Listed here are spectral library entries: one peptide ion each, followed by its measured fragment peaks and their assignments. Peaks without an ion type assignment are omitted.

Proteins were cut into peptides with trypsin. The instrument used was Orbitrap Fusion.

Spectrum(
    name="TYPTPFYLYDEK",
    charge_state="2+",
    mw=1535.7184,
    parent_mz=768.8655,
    mz_array=[129.102,130.086,136.075,147.112,171.112,181.097,199.107,217.133,237.123,245.128,258.145,265.117,276.155,537.761,554.246,588.281,636.811,667.330,830.395,977.456,1074.512,1175.562,1272.612],
    intensity_array=[23,6,23,10,36,7,40,7,96,6,10,17,11,56,10,5,8,8,23,12,100,13,52],
    annotation=["y1-H2O","y1-NH3","Imm-Y","y1","int. PT-CO","int. PT-H2O","int. PT","int. PF-CO","a2","int. PF","y2-H2O","b2","y2","y8 2+","y4","y9 2+","y10 2+","y5","y6","y7","y8","y9","y10"]
)
Chance of being right: 0.99

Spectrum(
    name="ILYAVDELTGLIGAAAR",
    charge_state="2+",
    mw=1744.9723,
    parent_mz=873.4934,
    mz_array=[175.119,199.179,207.112,227.174,235.107,246.155,277.154,317.192,334.176,348.191,388.229,390.238,433.277,445.251,447.260,449.204,461.276,532.349,558.334,560.343,671.420,675.374,728.441,804.412,829.488,917.494,942.572,1071.612,1186.640,1285.709,1356.744,1519.800],
    intensity_array=[4,23,6,32,12,7,5,8,7,16,6,24,5,44,17,7,19,6,29,7,10,4,62,10,81,4,43,35,100,44,28,12],
    annotation=["y1","a2","int. YA-CO","b2","int. YA","y2","int. LY","y3","int. YAV","int. LYA","y4","b3","a4","y5","int. LYAV","int. YAVD","b4","a5","y6","b5","y7","b6","y8","b7","y9","b8","y10","y11","y12","y13","y14","y15"]
)
Chance of being right: 0.99